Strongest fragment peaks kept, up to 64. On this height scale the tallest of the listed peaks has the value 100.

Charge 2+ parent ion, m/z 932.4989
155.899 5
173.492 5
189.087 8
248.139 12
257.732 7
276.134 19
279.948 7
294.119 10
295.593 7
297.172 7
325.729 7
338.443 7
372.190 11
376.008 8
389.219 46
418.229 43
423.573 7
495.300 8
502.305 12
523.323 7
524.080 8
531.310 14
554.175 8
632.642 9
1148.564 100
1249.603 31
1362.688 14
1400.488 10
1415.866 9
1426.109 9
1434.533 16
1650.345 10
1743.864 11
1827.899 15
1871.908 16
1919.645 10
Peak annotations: y_4 418.229, y_5 +L 531.310, y_11 1148.564, y_12 +T 1249.603, y_13 +L 1362.688, b_2 +QF 276.134, b_3 +I 389.219, b_4 +L 502.305, b_3-NH3 372.190, a_2 248.139
Putative IDs: {"QFILLTPQSMSSLPSSK": "fairly confident"}
Modifications: none
Formula: C83H138N20O26S
Mass error: +1.1 ppm
Explained intensity: 57%
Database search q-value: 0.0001
Neutral mass: 1862.983 Da

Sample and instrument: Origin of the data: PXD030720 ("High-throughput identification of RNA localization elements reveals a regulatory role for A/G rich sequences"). Species: Mus musculus. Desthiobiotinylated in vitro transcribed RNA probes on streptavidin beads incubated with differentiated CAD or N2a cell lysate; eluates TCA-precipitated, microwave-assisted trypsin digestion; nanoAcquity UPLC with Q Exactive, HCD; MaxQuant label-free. The proteins had been digested by trypsin. The mass spectrometer used for acquisition was Q Exactive HF. Where isotope peaks gave a fragment's charge, it was converted to its singly charged m/z.